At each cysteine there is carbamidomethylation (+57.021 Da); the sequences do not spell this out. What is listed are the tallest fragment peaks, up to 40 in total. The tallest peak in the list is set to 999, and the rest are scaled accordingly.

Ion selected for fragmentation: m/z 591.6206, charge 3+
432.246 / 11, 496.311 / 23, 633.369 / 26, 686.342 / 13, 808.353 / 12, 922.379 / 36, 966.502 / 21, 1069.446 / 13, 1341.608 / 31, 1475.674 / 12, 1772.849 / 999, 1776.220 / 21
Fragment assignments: 432.246 = y(4), 922.379 = y(8), 1069.446 = y(9) +F, 1475.674 = y(13), 496.311 = b(4), 633.369 = b(5) +H, 966.502 = b(8) +AFD, 1341.608 = b(11) +MED, 1772.849 = precursor
Matches:
* PK[Lactyl]VVHAFDMEDLGDK - toss-up, 40%
Observed mass: 1771.840 Da

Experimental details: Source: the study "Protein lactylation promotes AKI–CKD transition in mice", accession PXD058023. Sample origin: Mus musculus. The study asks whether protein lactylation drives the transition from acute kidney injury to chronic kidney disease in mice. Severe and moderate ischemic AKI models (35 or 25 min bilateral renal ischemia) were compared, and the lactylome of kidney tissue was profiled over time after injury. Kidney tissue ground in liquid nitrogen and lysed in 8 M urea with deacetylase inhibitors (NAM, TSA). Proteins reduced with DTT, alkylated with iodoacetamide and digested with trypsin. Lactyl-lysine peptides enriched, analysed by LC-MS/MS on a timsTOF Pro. Sample conditions: material: kidney. The protein sample was treated with trypsin for digestion. Instrument: timsTOF Pro. Note that fragments of known charge are reported as if singly charged.